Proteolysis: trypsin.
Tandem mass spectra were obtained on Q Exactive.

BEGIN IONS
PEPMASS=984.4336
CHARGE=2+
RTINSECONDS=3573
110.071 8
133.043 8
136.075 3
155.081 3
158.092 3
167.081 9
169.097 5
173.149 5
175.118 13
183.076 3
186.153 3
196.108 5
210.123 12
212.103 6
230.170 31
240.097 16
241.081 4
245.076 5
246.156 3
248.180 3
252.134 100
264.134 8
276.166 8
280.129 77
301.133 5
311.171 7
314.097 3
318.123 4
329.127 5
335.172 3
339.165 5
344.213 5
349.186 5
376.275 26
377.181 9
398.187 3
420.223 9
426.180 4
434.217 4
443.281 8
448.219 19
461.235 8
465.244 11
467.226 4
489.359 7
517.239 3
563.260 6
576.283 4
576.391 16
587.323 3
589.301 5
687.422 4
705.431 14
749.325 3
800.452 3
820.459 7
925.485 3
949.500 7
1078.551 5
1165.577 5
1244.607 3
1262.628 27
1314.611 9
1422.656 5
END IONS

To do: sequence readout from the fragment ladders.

Neutral mass 1966.853 Da (precursor m/z 984.4336, 2+).

The y ions, taken from the C-terminus, build up from water plus a proton (19.018):
y1 376.275: +357.257 = K(+229.16)
y2 489.359: +113.084 = L/I
y3 576.391: +87.032 = S
y4 705.431: +129.040 = E
y5 820.459: +115.028 = D
y6 949.500: +129.041 = E
y7 1078.551: +129.051 = E
y8 1165.577: +87.026 = S
y9 1262.628: +97.051 = P
y10 1422.656: +160.028 = C(+57.02)
MH+ minus the last y ion: 545.20 = a stretch that the mass alone does not identify

From these steps alone: <545.20>C(+57.02)PSEEDESLK(+229.16). I and L are not distinguished.

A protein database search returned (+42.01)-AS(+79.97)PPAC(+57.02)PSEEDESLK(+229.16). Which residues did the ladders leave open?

545.20: (+42.01)-AS(+79.97)PPA, 545.189 by calculation
Calculated mass 1966.843 Da; observed 1966.853 Da.

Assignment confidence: 99%
Peak assignments:
* 133.04 = immonium C(cam)
* 183.08 = b2-H3PO4
* 230.17 = whole tag
* 280.13 = b3-H3PO4
* 329.13 = internal PAC(+57.02)
* 376.28 = y1
* 377.18 = b4-H3PO4
* 426.18 = internal PPAC(+57.02)
* 448.22 = b5-H3PO4
* 489.36 = y2
* 576.39 = y3
* 687.42 = y4-H2O
* 705.43 = y4
* 820.46 = y5
* 949.50 = y6
* 1078.55 = y7
* 1165.58 = y8
* 1244.61 = y9-H2O
* 1262.63 = y9
* 1422.66 = y10